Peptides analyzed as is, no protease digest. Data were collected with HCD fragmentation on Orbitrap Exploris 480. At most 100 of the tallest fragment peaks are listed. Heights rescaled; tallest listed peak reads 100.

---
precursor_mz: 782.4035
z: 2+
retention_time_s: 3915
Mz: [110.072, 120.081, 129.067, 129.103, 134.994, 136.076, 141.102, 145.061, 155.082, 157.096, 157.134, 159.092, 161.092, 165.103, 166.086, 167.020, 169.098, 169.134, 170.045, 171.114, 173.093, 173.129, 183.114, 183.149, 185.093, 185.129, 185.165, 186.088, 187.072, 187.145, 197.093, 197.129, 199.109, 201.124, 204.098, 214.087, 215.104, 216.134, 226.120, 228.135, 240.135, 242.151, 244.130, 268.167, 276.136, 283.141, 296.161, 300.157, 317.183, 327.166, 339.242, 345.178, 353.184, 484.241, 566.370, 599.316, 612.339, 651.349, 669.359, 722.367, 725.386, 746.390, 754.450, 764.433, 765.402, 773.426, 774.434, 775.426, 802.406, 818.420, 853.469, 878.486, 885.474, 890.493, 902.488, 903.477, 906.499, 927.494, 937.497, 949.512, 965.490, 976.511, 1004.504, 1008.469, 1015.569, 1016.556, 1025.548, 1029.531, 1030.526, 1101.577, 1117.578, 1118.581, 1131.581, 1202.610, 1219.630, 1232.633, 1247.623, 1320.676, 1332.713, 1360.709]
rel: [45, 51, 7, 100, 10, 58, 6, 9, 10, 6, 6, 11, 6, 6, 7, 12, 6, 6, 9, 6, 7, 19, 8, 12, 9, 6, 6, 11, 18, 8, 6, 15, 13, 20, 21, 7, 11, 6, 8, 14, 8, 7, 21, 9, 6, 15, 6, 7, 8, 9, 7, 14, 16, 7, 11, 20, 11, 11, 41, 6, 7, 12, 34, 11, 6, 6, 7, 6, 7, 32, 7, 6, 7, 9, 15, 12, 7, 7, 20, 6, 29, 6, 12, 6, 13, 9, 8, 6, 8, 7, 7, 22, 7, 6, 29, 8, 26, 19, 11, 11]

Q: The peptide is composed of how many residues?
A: 15 residues.

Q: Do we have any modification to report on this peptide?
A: None to report.

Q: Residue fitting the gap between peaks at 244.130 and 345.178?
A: The gap is 101.048, which matches threonine (T), residue mass 101.048.

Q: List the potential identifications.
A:
* SGVTTCLRFPGQLNA 0.99

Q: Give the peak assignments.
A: y2 at 204.098, y3 at 317.183, y6 at 599.316, y7 at 746.390, y8 at 902.488, y9 at 1015.569, y10 at 1118.581, y11 at 1219.630, y12 at 1320.676, b2 at 145.061, b3 at 244.130, b4 at 345.178, b8 at 818.420, b9 at 965.490, b12 at 1247.623, b13 at 1360.709, y2-18 at 186.088, y2-17 at 187.072, y3-17 at 300.157, y11-17 at 1202.610, b3-18 at 226.120, b4-18 at 327.166, a3 at 216.134, a9 at 937.497, a13 at 1332.713, internal PGQ at 283.141, immonium F at 120.081